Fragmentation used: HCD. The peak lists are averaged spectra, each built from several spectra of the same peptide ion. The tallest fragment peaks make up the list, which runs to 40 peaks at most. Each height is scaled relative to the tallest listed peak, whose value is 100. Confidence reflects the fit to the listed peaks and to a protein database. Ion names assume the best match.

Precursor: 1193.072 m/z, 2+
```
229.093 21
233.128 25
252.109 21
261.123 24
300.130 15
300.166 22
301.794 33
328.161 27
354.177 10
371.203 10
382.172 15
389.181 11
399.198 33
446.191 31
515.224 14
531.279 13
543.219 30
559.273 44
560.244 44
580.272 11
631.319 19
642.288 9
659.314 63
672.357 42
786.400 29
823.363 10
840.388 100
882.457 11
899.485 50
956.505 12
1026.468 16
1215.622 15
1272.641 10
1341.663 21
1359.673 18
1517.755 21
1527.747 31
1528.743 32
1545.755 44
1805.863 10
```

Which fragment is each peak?
229.093 int(GGN)
233.128 int(PY-CO)
252.109 b2
261.123 int(PY)
300.130 int(AGGN)
328.161 int(GGNV)
389.181 int(PYAG)
446.191 b4
531.279 a5
559.273 b5
560.244 int(PYAGGN)
580.272 y6
672.357 b6
786.400 b7
823.363 y8-NH3
840.388 y8
882.457 b8-NH3
899.485 b8
956.505 b9
1026.468 y9
1215.622 b12
1272.641 b13
1341.663 b14-H2O
1359.673 b14
1517.755 a15
1527.747 b15-H2O
1528.743 b15-H2O iso1
1545.755 b15
1805.863 b17

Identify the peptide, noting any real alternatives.
NHGHIINIGSTAGSWPYAGGNVY
Est. probability: 0.99